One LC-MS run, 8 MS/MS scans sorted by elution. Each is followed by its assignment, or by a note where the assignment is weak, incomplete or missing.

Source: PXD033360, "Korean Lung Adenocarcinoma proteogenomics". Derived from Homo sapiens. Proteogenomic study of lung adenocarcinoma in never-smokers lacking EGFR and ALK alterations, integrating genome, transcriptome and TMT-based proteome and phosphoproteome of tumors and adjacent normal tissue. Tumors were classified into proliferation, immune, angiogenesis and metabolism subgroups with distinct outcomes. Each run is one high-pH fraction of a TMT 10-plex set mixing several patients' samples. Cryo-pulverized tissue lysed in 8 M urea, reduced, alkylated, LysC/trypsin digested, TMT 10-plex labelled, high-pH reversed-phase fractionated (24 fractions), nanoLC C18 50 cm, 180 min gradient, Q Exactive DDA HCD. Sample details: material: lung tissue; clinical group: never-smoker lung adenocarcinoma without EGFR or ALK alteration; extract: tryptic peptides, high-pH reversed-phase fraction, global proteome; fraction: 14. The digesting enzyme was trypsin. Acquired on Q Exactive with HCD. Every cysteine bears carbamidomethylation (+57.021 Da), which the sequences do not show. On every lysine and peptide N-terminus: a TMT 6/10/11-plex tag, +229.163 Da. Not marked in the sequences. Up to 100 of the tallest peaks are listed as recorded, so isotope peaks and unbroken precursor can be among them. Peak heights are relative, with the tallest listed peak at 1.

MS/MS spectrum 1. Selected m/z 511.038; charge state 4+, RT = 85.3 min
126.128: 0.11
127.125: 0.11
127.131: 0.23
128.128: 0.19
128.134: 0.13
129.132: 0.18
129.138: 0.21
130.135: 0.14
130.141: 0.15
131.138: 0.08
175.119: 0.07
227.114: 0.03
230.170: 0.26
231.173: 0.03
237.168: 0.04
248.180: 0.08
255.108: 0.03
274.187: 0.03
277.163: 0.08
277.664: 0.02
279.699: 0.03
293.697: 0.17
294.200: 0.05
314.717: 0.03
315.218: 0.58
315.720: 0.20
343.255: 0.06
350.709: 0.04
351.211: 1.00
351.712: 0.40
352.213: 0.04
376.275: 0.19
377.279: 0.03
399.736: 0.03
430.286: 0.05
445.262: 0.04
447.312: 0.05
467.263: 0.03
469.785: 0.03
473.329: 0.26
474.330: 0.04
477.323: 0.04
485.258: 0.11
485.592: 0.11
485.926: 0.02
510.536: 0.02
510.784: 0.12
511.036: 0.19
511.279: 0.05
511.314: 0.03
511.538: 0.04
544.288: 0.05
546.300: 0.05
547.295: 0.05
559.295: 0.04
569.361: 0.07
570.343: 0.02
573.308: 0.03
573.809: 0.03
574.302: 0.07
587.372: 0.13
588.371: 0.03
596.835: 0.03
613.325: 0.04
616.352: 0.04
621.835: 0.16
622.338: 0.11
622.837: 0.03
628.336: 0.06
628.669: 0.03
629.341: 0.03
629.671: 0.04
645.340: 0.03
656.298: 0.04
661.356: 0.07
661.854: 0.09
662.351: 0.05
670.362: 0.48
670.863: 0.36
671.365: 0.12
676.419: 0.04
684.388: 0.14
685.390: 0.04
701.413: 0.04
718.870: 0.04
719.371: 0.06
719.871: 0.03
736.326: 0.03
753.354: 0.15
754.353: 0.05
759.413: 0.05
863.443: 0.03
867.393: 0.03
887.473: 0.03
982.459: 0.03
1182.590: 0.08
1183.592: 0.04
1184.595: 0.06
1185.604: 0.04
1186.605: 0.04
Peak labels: tag reporter = 126.13, tag reporter = 127.13, tag reporter = 127.13, tag reporter = 128.13, tag reporter = 128.13, tag reporter = 129.13, tag reporter = 129.14, tag reporter = 130.14, tag reporter = 130.14, tag reporter = 131.14, cleaved tag = 230.17, cleaved tag M+1 = 231.17, y2(2+) = 237.17, b3(2+) = 293.70, b3(2+) M+1 = 294.20, b1 = 343.26, b4(2+) = 351.21, b4(2+) M+1 = 351.71, b4(2+) M+2 = 352.21, y1 = 376.28, y1 M+1 = 377.28, b5(2+) = 399.74, b2 = 430.29, y2 = 473.33, y2 M+1 = 474.33, b11(3+) = 485.26, b11(3+) M+1 = 485.59, b11(3+) M+2 = 485.93, p(4+) = 510.78, p(4+) M+1 = 511.04, b3-17 = 569.36, y3-17 = 570.34, y8(2+) = 573.31, y8(2+) M+1 = 573.81, y3 = 587.37, y3 M+1 = 588.37, b9-17(2+) = 596.84, y9-17(2+) = 613.33, y9(2+) = 621.84, y9(2+) M+1 = 622.34, y9(2+) M+2 = 622.84, int PASRED = 656.30, b10-17(2+) = 661.36, y10-17(2+) = 661.85, y10-17(2+) M+1 = 662.35, y10(2+) = 670.36, y10(2+) M+1 = 670.86, y10(2+) M+2 = 671.37, b4-17 = 684.39, b4-17 M+1 = 685.39, b4 = 701.41, b11-17(2+) = 718.87, b11-17(2+) M+1 = 719.37, b11-17(2+) M+2 = 719.87
Assignment: LSRDPPASREDNPK with an M+1 precursor [0.99]
Chemical formula: C81[13C]8H148N24[15N]2O28
Source protein: Junctional cadherin 5-associated protein (JCAD, Q9P266)

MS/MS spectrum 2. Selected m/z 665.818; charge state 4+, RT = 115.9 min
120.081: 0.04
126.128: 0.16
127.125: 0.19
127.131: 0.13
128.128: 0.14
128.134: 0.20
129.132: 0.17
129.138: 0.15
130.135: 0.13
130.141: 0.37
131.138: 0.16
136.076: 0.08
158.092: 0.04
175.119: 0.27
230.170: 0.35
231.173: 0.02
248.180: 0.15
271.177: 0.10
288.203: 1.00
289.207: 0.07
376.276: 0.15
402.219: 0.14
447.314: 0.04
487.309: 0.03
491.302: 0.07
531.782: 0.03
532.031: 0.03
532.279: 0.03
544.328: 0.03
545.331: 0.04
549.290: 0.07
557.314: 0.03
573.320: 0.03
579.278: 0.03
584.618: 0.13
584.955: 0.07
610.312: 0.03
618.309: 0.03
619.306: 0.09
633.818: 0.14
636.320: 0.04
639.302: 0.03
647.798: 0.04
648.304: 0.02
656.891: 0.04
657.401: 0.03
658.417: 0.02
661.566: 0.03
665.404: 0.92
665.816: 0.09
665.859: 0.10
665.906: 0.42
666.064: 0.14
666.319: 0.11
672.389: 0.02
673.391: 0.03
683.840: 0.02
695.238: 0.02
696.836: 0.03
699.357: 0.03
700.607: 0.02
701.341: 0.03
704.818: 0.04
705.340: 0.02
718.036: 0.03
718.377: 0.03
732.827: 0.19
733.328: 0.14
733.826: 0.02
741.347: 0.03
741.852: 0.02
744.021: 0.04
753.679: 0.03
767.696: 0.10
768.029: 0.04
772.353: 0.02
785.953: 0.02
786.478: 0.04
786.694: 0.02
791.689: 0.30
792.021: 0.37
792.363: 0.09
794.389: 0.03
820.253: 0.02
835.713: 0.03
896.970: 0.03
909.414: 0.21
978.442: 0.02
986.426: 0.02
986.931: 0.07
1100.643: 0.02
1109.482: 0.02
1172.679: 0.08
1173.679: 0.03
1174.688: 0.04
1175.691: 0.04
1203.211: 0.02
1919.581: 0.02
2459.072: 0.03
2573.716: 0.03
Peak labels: immonium F = 120.08, tag reporter = 126.13, tag reporter = 127.13, tag reporter = 127.13, tag reporter = 128.13, tag reporter = 128.13, tag reporter = 129.13, tag reporter = 129.14, tag reporter = 130.14, tag reporter = 130.14, tag reporter = 131.14, immonium Y = 136.08, y1-17 = 158.09, y1 = 175.12, cleaved tag = 230.17, cleaved tag M+1 = 231.17, y2-17 = 271.18, y2 = 288.20, y2 M+1 = 289.21, b2 = 402.22, b3 = 549.29, y14(3+) = 584.62, y14(3+) M+1 = 584.96, b4-18 = 618.31, y5 = 619.31, b4 = 636.32, b10(2+) = 647.80, b10(2+) M+1 = 648.30, p-17(4+) = 661.57, p(4+) = 665.82, p(4+) M+1 = 666.06, p(4+) M+2 = 666.32, y11(2+) = 683.84, y6-17 = 701.34, b11(2+) = 704.82, b5-18 = 705.34, y12(2+) = 741.35, y12(2+) M+1 = 741.85, y19(3+) = 753.68, b19(3+) = 791.69, b19(3+) M+1 = 792.02, b19(3+) M+2 = 792.36, b6 = 794.39, b7 = 909.41
Assignment: GDFSSAN(deam)NRDNTYNRVSEDLR [0.95]
Chemical formula: C106[13C]4H171N34[15N]O42
Source protein: Fibrinogen alpha chain (FGA, P02671)

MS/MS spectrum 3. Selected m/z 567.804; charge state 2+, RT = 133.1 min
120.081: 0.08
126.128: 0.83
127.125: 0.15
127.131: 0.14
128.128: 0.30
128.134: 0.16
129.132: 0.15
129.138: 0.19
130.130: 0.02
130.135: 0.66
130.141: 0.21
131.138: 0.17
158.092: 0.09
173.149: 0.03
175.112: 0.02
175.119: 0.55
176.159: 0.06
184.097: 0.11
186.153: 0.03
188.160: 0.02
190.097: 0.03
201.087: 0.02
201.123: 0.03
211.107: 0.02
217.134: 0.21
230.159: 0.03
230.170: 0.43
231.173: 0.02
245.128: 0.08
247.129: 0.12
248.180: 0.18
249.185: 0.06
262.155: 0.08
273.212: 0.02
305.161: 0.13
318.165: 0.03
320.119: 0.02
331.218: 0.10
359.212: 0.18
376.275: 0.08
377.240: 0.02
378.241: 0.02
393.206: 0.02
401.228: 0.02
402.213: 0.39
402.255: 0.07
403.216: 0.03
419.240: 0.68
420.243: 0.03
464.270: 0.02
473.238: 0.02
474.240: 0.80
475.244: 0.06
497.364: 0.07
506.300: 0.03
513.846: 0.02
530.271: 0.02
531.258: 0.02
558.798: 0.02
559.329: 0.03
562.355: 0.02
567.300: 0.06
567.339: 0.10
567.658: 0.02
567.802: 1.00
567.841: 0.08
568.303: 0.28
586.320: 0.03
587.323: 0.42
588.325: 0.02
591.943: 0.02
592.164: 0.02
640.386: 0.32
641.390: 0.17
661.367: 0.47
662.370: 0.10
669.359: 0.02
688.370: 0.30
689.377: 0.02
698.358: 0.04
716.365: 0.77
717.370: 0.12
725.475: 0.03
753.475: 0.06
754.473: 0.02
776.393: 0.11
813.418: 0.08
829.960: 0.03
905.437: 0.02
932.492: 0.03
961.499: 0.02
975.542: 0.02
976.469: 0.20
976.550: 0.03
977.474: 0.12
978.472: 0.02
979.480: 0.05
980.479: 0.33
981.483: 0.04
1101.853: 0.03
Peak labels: immonium F = 120.08, tag reporter = 126.13, tag reporter = 127.13, tag reporter = 127.13, tag reporter = 128.13, tag reporter = 128.13, tag reporter = 129.13, tag reporter = 129.14, tag reporter = 130.13, tag reporter = 130.14, tag reporter = 130.14, tag reporter = 131.14, y1-17 = 158.09, y1 = 175.12, int PF-28 = 217.13, cleaved tag = 230.17, cleaved tag M+1 = 231.17, int PF = 245.13, y2-17 = 305.16, a1 = 331.22, b1 = 359.21, y3-18 = 401.23, y3-17 = 402.21, y3-17 M+1 = 403.22, y3 = 419.24, y3 M+1 = 420.24, b2 = 474.24, b2 M+1 = 475.24, y4-18 = 530.27, y4-17 = 531.26, p-18(2+) = 558.80, a3 = 559.33, p(2+) = 567.80, p(2+) M+1 = 568.30, b3 = 587.32, b3 M+1 = 588.33, y5 = 661.37, y5 M+1 = 662.37, a4 = 688.37, a4 M+1 = 689.38, b4-18 = 698.36, b4 = 716.37, b4 M+1 = 717.37, y6 = 776.39, b5 = 813.42
Assignment: EDLEPFR [0.99]
Chemical formula: C48[13C]4H80N11[15N]O16
Source protein: Calnexin (CANX, P27824)
Termini: one end was not made by the enzyme

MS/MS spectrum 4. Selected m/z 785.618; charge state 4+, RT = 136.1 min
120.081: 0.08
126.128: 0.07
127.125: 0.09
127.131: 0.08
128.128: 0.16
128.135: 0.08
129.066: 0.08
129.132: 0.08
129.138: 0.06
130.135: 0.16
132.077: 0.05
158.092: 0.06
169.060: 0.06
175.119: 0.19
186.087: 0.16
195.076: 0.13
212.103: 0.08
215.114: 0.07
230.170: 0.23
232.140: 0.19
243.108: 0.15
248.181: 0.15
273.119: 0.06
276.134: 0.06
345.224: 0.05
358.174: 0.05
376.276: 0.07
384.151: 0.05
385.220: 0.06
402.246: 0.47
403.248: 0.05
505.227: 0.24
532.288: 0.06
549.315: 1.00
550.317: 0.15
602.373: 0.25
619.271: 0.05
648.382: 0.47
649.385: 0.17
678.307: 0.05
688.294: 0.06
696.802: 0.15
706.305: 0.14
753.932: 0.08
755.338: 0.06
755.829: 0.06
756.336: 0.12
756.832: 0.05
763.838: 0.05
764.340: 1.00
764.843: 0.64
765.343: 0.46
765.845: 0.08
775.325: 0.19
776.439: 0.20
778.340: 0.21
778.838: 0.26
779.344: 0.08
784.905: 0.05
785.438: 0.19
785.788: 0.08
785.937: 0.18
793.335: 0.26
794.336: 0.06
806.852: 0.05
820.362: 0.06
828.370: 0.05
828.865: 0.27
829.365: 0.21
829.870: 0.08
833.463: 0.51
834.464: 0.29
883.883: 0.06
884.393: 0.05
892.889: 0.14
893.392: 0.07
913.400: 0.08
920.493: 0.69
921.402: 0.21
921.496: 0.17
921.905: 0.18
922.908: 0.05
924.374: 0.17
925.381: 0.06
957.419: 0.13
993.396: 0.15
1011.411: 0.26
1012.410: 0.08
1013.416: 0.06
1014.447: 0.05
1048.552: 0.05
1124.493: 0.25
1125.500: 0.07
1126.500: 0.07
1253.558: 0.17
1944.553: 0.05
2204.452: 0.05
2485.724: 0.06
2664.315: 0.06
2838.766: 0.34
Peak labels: immonium F = 120.08, tag reporter = 126.13, tag reporter = 127.13, tag reporter = 127.13, tag reporter = 128.13, tag reporter = 128.14, int GA = 129.07, tag reporter = 129.13, tag reporter = 129.14, tag reporter = 130.14, y1-17 = 158.09, y1 = 175.12, int QG = 186.09, y2-17 = 215.11, cleaved tag = 230.17, y2 = 232.14, int NQ = 243.11, int QSG = 273.12, y3 = 345.22, int TQGA = 358.17, y4-17 = 385.22, y4 = 402.25, y4 M+1 = 403.25, b2 = 505.23, y5-17 = 532.29, y5 = 549.32, y5 M+1 = 550.32, b3 = 619.27, y6 = 648.38, y6 M+1 = 649.39, a4 = 678.31, b4-18 = 688.29, b4 = 706.31, a5 = 765.34, b5-18 = 775.33, y7 = 776.44, b5 = 793.34, b5 M+1 = 794.34, y8 = 833.46, y8 M+1 = 834.46, y9 = 920.49, y9 M+1 = 921.50, b6 = 924.37, b6 M+1 = 925.38, b7-18 = 993.40, b7 = 1011.41, b7 M+1 = 1012.41, b7 M+2 = 1013.42, y10 = 1048.55, b8 = 1124.49, b8 M+1 = 1125.50, b8 M+2 = 1126.50
Assignment: CDNSSMSLQM(ox)GYTQGANQSGQVFGLGR with an M+1 precursor [0.85]; alternatively something unlisted [0.15]
Chemical formula: C125[13C]4H205N38[15N]O46S3
Source protein: Calponin-2 (CNN2, Q99439)

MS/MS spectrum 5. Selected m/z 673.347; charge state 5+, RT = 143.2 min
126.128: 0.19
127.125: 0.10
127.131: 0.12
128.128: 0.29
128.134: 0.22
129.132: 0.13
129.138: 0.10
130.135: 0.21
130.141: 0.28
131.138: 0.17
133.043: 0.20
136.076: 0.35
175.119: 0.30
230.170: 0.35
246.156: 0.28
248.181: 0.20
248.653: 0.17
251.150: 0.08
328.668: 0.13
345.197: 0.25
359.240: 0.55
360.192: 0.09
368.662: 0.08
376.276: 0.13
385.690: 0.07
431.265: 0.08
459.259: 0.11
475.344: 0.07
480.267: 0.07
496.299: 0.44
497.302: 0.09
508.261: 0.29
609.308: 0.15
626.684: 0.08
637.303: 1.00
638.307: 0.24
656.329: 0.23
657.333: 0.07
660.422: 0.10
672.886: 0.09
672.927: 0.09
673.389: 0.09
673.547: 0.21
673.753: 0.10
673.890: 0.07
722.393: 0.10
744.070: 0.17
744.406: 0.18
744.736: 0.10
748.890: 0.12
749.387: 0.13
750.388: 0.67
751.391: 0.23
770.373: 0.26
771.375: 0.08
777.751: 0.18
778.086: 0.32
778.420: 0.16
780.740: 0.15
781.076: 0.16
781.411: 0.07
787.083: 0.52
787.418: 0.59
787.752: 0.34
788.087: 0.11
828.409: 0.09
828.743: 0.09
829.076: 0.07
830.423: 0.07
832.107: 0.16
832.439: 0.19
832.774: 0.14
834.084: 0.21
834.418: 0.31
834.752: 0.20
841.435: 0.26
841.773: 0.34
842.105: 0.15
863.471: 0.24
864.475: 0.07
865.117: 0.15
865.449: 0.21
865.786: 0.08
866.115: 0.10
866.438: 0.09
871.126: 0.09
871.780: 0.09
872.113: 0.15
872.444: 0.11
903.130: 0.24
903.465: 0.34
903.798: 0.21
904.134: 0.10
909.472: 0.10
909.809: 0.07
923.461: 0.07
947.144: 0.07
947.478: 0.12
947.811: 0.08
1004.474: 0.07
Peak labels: tag reporter = 126.13, tag reporter = 127.13, tag reporter = 127.13, tag reporter = 128.13, tag reporter = 128.13, tag reporter = 129.13, tag reporter = 129.14, tag reporter = 130.14, tag reporter = 130.14, tag reporter = 131.14, immonium C(cam) = 133.04, immonium Y = 136.08, y1 = 175.12, cleaved tag = 230.17, y2 = 246.16, y4(2+) = 248.65, int HL = 251.15, y5(2+) = 328.67, b1 = 345.20, y3 = 359.24, y6(2+) = 385.69, a2 = 480.27, y4 = 496.30, y4 M+1 = 497.30, b2 = 508.26, a3 = 609.31, b3 = 637.30, b3 M+1 = 638.31, y5 = 656.33, y5 M+1 = 657.33, a4 = 722.39, b15(3+) = 744.07, b15(3+) M+1 = 744.41, b15(3+) M+2 = 744.74, b4 = 750.39, b4 M+1 = 751.39, y6 = 770.37, y6 M+1 = 771.38, y18(3+) = 780.74, y18(3+) M+1 = 781.08, y18(3+) M+2 = 781.41, b16(3+) = 787.08, b16(3+) M+1 = 787.42, b16(3+) M+2 = 787.75, b16(3+) M+3 = 788.09, y19(3+) = 834.08, y19(3+) M+1 = 834.42, y19(3+) M+2 = 834.75, b17(3+) = 841.44, b17(3+) M+1 = 841.77, b17(3+) M+2 = 842.11, b5 = 863.47, b5 M+1 = 864.48, b18(3+) = 865.12, b18(3+) M+1 = 865.45, b18(3+) M+2 = 865.79, b18(3+) M+3 = 866.12, y20(3+) = 871.78, y20(3+) M+1 = 872.11, y20(3+) M+2 = 872.44, b19(3+) = 903.13, b19(3+) M+1 = 903.47, b19(3+) M+2 = 903.80, b19(3+) M+3 = 904.13, y21(3+) = 909.47, y21(3+) M+1 = 909.81, y8 = 1004.47
Assignment: DYELLCLD(-h2o)GTRKPVEEYANCHLAR [0.70]; alternatively DYELLCLDGT(-h2o)RKPVEEYANCHLAR [0.10]; alternatively something unlisted [0.20]

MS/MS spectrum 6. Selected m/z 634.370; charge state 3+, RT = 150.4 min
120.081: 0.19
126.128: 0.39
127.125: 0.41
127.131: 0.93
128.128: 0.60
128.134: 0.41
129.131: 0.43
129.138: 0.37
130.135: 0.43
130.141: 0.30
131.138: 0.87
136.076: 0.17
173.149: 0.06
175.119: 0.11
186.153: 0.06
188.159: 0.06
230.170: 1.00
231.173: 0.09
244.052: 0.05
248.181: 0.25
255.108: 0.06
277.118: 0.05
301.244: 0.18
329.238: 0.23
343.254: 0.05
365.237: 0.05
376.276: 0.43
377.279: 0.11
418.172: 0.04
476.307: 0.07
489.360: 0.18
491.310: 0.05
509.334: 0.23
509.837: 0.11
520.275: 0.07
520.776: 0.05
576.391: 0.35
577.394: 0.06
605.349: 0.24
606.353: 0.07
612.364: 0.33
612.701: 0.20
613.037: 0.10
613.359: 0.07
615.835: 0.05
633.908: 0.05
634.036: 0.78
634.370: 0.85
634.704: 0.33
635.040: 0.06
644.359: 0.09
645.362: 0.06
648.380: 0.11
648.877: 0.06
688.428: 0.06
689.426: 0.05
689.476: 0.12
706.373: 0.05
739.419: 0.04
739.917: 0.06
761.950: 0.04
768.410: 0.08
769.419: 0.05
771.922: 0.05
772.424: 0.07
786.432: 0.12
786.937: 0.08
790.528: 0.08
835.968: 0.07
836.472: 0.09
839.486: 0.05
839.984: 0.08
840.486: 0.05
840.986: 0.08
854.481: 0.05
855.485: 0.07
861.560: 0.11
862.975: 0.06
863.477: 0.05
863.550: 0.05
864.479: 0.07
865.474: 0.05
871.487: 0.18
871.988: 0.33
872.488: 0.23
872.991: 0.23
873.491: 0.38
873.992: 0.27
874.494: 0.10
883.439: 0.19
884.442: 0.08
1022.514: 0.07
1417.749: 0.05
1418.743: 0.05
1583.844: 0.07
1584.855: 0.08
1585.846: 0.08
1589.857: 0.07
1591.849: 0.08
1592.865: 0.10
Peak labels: immonium F = 120.08, tag reporter = 126.13, tag reporter = 127.13, tag reporter = 127.13, tag reporter = 128.13, tag reporter = 128.13, tag reporter = 129.13, tag reporter = 129.14, tag reporter = 130.14, tag reporter = 130.14, tag reporter = 131.14, immonium Y = 136.08, cleaved tag = 230.17, cleaved tag M+1 = 231.17, a1 = 301.24, b1 = 329.24, y1 = 376.28, y1 M+1 = 377.28, b2 = 476.31, y2 = 489.36, y7(2+) = 509.33, y7(2+) M+1 = 509.84, b6(2+) = 520.28, b6(2+) M+1 = 520.78, y3 = 576.39, y3 M+1 = 577.39, b3 = 605.35, b3 M+1 = 606.35, p(3+) = 634.04, p(3+) M+1 = 634.37, p(3+) M+2 = 634.70, p(3+) M+3 = 635.04, y9(2+) = 648.38, y9(2+) M+1 = 648.88, y4 = 689.48, b10(2+) = 706.37, b4 = 768.41, b4 M+1 = 769.42, y11(2+) = 786.43, y11(2+) M+1 = 786.94, y5 = 790.53, y6 = 861.56, b5 = 883.44, b5 M+1 = 884.44, b6-17 = 1022.51
Assignment: VFEYDRATLSLK with an M+1 precursor [0.99]
Chemical formula: C82[13C]8H144N18[15N]2O24
Source protein: Acid sphingomyelinase-like phosphodiesterase 3b (SMPDL3B, Q92485)

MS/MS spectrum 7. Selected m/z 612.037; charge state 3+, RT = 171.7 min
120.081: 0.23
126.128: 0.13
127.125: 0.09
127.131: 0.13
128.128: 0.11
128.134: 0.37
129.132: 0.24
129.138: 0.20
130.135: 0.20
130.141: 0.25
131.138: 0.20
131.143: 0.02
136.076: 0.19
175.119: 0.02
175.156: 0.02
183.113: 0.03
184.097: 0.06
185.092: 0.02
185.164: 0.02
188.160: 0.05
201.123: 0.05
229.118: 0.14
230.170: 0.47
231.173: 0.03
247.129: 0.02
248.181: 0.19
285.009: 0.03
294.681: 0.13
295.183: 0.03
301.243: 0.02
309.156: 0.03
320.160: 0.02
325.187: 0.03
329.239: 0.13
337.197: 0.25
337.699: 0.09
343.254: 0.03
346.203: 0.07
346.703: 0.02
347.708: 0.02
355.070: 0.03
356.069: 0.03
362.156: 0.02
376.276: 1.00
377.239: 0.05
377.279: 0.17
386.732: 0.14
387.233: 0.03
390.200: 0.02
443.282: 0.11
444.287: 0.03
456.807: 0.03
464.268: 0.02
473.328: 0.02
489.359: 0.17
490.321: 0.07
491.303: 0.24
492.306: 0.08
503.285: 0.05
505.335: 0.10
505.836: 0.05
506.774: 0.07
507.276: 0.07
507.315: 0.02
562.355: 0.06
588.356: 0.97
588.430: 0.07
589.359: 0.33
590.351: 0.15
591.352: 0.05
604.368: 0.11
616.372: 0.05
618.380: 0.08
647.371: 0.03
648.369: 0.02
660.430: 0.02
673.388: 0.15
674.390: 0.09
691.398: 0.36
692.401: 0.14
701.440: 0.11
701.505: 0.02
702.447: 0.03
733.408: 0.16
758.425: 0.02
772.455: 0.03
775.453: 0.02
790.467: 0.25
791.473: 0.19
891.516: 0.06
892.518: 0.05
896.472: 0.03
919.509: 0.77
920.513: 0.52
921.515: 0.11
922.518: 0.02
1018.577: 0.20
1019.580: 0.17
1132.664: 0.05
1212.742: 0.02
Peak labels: immonium F = 120.08, tag reporter = 126.13, tag reporter = 127.13, tag reporter = 127.13, tag reporter = 128.13, tag reporter = 128.13, tag reporter = 129.13, tag reporter = 129.14, tag reporter = 130.14, tag reporter = 130.14, tag reporter = 131.14, tag reporter = 131.14, int TV-18 = 183.11, int TV = 201.12, int VE = 229.12, cleaved tag = 230.17, cleaved tag M+1 = 231.17, y3(2+) = 294.68, y3(2+) M+1 = 295.18, a1 = 301.24, b1 = 329.24, y1 = 376.28, y1 M+1 = 377.28, b2 = 443.28, b2 M+1 = 444.29, y2 = 491.30, y2 M+1 = 492.31, a3 = 562.36, y3 = 588.36, y3 M+1 = 589.36, b3 = 590.35, b3 M+1 = 591.35, b4-18 = 673.39, b4-18 M+1 = 674.39, b4 = 691.40, b4 M+1 = 692.40, y4 = 701.44, y4 M+1 = 702.45, b5-18 = 772.46, b5 = 790.47, b5 M+1 = 791.47, a6 = 891.52, a6 M+1 = 892.52, b6 = 919.51, b6 M+1 = 920.51, b6 M+2 = 921.52, b6 M+3 = 922.52, b7 = 1018.58, b7 M+1 = 1019.58
Assignment: VNFTVEVLLPDK with an M+2 precursor [0.99]
Chemical formula: C80[13C]8H144N16[15N]2O23
Source protein: SEC14-like protein 2 (SEC14L2, O76054)

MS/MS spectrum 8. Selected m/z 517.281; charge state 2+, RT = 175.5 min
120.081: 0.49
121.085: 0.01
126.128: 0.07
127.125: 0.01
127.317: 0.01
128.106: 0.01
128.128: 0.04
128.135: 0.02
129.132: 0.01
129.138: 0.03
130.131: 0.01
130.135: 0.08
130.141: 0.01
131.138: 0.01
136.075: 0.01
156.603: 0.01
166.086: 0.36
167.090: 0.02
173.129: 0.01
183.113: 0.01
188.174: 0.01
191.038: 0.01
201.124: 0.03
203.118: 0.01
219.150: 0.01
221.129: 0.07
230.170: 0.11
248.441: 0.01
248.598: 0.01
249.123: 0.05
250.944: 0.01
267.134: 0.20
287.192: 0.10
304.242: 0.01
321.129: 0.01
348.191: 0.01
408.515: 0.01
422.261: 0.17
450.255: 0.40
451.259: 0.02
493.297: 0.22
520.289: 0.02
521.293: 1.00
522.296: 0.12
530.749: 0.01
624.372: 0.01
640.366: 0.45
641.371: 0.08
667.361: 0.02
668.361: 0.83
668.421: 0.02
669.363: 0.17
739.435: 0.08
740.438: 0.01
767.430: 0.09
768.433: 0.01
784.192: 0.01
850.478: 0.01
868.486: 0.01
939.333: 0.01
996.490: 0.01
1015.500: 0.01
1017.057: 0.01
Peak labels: immonium F = 120.08, immonium F M+1 = 121.09, tag reporter = 126.13, tag reporter = 127.13, tag reporter = 128.13, tag reporter = 128.14, tag reporter = 129.13, tag reporter = 129.14, tag reporter = 130.13, tag reporter = 130.14, tag reporter = 130.14, tag reporter = 131.14, immonium Y = 136.08, y1 = 166.09, y1 M+1 = 167.09, int VT-28 = 173.13, int VT-18 = 183.11, int VT = 201.12, cleaved tag = 230.17, y2-18 = 249.12, y2 = 267.13, b1 = 287.19, y3-18 = 348.19, a2 = 422.26, b2 = 450.26, b2 M+1 = 451.26, a3 = 493.30, b3 = 521.29, b3 M+1 = 522.30, a4 = 640.37, a4 M+1 = 641.37, b4 = 668.36, b4 M+1 = 669.36, a5 = 739.44, a5 M+1 = 740.44, b5 = 767.43, b5 M+1 = 768.43
Assignment: GYAFVTF [0.99]
Chemical formula: C49[13C]4H73N8[15N]O12
Termini: one end was not made by the enzyme